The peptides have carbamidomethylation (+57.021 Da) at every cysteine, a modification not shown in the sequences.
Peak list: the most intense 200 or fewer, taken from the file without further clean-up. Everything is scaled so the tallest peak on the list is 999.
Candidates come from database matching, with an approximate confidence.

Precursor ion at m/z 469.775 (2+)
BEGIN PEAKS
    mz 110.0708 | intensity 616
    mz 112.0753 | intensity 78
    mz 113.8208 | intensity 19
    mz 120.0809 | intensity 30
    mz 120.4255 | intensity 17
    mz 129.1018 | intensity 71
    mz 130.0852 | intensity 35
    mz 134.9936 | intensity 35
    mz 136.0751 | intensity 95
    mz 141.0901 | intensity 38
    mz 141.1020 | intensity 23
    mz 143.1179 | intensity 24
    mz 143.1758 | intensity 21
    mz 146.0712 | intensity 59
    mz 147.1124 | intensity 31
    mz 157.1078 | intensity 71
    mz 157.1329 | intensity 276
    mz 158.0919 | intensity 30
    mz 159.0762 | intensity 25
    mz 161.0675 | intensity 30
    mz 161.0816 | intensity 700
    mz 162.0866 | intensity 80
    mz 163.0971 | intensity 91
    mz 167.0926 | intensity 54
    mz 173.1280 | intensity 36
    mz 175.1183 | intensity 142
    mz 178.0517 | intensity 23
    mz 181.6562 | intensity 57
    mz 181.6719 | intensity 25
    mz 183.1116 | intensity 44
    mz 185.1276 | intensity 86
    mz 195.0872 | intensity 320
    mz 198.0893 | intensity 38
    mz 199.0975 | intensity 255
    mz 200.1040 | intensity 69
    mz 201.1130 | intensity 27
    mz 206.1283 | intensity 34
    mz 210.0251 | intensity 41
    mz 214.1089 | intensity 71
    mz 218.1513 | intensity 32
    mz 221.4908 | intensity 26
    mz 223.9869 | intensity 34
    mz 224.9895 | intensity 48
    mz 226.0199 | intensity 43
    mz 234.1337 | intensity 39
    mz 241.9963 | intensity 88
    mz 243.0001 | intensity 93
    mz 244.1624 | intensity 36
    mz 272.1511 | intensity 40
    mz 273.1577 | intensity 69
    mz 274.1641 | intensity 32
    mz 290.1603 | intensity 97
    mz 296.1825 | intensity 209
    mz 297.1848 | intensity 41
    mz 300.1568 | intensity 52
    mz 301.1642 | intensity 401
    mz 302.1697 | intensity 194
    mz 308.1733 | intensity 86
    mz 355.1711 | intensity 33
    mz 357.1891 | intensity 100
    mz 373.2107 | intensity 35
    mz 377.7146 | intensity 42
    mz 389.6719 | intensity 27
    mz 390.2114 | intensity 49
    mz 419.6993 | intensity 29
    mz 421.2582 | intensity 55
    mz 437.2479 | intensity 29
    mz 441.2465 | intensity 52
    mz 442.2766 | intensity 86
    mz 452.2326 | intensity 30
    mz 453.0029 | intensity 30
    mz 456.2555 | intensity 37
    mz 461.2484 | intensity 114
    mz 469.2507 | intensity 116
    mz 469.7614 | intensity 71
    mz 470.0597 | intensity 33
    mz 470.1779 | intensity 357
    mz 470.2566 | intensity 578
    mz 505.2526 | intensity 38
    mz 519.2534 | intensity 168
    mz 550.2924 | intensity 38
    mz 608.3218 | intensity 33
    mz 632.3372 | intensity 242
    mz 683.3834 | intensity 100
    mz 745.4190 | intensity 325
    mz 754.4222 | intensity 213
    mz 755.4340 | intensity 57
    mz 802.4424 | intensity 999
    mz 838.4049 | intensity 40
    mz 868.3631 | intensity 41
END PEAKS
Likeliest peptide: ALAGGLHTAK
Reliability: fairly confident, 95%
Bonds covered: 5 of 9
Assigned peaks:
* 110.0708 = imm(H)
* 129.1018 = y1-H2O
* 130.0852 = y1-NH3
* 147.1124 = y1
* 157.1329 = a2
* 185.1276 = b2
* 218.1513 = y2
* 377.7146 = y8++
* 456.2555 = y4
* 683.3834 = y7
* 754.4222 = y8
Likely interfering peptide: HGLLEQSR, 2+, precursor 470.25. Ions: y1 175.1183, b2 195.0872, b3 308.1733, y3 390.2114, b4 421.2582, y4 519.2534, y5 632.3372, y6 745.4190, y7 802.4424

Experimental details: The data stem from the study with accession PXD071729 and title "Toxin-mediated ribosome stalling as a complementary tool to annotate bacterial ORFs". The biological material was derived from Mycobacterium tuberculosis H37Rv. Digestion protease: trypsin. The experiment used Orbitrap Eclipse as its mass spectrometer.